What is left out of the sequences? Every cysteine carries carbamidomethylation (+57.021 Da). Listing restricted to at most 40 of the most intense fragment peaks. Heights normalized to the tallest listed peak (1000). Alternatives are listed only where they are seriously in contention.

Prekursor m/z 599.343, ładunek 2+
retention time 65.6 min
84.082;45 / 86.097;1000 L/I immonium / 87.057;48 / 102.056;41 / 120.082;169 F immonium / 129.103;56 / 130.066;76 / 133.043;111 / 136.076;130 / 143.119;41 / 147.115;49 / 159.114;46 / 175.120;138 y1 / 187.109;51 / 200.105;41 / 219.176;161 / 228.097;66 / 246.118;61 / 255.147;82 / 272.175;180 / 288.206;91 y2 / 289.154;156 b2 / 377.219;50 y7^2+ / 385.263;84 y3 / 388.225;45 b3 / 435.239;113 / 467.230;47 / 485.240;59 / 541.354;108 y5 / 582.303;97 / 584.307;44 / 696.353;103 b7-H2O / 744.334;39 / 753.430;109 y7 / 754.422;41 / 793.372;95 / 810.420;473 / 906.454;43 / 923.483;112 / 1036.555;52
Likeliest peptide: [+27.9949]-FLVGPDGVPLR 0.85; else another sequence or form 0.15
Chemical formula: C56H88N14O15; Monoisotopic mass: 1196.6554 Da; Matched intensity: 45%; Bonds covered: 7 of 10; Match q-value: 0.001; Protein's organism: Homo sapiens

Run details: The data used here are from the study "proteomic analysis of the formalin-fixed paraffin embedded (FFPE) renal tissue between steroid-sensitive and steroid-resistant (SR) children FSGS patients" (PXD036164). Taxon: Homo sapiens. The sample: material: kidney biopsy, formalin-fixed paraffin-embedded; clinical group: focal segmental glomerulosclerosis (children). The proteins had been digested by trypsin. Data were collected with HCD fragmentation on Q Exactive HF.